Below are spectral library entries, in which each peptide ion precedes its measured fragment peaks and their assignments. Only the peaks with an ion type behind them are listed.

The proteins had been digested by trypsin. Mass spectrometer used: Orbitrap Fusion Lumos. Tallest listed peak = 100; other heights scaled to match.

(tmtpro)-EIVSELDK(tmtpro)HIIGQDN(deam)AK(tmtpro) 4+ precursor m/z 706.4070
761.955|100 [b8^2];553.989|86 [b9^3];522.357|53 [y2];451.321|43 [y1];830.481|35 [b9^2];110.071|34 [imm(H)];937.488|31 [y6];591.684|27 [b10^3];637.382|25 [y3];629.710|25 [b11^3 isotope]
1050.578|24 [y7];629.379|19 [b11^3];752.412|16 [y4];862.483|16 [b5];1090.603|15 [b7];646.406|11 [b3]
Assignment confidence: 0.99

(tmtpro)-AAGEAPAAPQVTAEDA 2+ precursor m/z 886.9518
943.515|100 [b8];704.389|82 [b5];872.478|48 [b7];226.118|35 [internal PQ];633.352|35 [b4];325.187|25 [internal PQV];376.251|13 [b1];830.387|10 [y8];915.521|10 [a8];447.287|9 [b2]
426.232|8 [internal PQVT];676.394|7 [a5];844.486|7 [a7];626.314|7 [internal PQVTAE];316.113|6 [y3-H2O];1168.630|6 [b10];497.270|6 [internal PQVTA];605.359|5 [a4];504.309|5 [b3];173.092|5 [internal TA]
465.245|4 [internal PAAPQ];334.124|4 [y3];198.124|4 [internal PQ-CO];240.134|3 [internal APA];801.446|3 [b6];302.135|3 [internal TAE];417.161|3 [internal TAED]
Assignment confidence: 0.99

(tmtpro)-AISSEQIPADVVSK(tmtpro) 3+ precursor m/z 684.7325
920.499|100 [b6];538.351|91 [y2];637.419|59 [y3];284.123|50 [internal PAD];1033.582|46 [b7];1019.603|38 [y7];792.440|33 [b5];383.191|33 [internal PADV];451.319|32 [y1];663.398|22 [b4]
489.334|21 [b2];576.366|21 [b3];376.251|17 [b1];645.388|16 [b4-H2O];736.488|13 [y4];851.512|13 [y5];892.504|11 [a6];510.305|9 [y7^2];1005.587|8 [a7];922.550|7 [y6]
482.260|7 [internal PADVV];169.097|7 [internal PA];305.212|5 [intact tag];558.357|5 [b3-H2O];764.444|4 [a5]
Assignment confidence: 0.99